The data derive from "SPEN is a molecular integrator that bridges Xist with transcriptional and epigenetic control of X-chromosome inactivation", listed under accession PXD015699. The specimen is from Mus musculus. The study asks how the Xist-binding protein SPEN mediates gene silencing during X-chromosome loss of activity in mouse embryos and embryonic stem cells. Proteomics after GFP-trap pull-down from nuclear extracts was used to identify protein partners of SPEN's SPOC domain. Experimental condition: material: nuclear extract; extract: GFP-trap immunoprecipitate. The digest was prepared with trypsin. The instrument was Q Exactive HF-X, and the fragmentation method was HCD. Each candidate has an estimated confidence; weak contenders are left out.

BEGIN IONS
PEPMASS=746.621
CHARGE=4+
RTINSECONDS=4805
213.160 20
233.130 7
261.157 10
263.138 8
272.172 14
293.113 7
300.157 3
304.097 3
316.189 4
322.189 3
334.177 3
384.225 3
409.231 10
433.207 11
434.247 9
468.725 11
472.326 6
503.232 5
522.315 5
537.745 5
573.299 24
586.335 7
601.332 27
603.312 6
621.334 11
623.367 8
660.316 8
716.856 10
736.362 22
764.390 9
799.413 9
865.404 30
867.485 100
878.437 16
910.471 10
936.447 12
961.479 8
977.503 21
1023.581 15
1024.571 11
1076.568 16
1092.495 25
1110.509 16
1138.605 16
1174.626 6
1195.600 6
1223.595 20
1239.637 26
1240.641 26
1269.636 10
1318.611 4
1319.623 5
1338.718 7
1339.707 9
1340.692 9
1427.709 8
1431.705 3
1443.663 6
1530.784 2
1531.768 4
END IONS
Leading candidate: RTDSIYEASSLYGISAMDGVPFTLHPR [confident, 99%]
PTMs: none; Elemental formula: C132H203N35O42S; Calculated mass: 2982.4546 Da; Bonds covered: 18 of 26; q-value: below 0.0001; Protein match: Multivesicular body subunit 12A (Mvb12a, Q78HU3); Measured neutral mass: 2982.455 Da; Stretches of unproven order: R1-I5, G19-V20, P21-F22, P26-R27
Ions assigned: y7 at 867.485, b7 at 865.404, b10-H2O at 1092.495, b5 at 573.299, b6 at 736.362, b11 at 1223.595, y10 at 1138.605, b10 at 1110.509, y9 at 1023.581, y2 at 272.172, b8 at 936.447, b7(2+) at 433.207, b8(2+) at 468.725, y3 at 409.231, y11 at 1269.636, y15(2+) at 799.413, y7(2+) at 434.247, y12 at 1340.692, y5 at 623.367, y13 at 1427.709, int. YE at 293.113, a11 at 1195.600, b13 at 1443.663, y4 at 522.315, b9-H2O(2+) at 503.232, int. LYG at 334.177, int. MDG at 304.097
Apparently also in the isolation window: LVEGILHAPDAGWGNLVYVVNYPKDNK (4+, m/z 746.14): b2 at 213.160, y2 at 261.157, y5 at 601.332, y6 at 764.390, y7 at 878.437, y8 at 977.503, y9 at 1076.568, y10 at 1239.637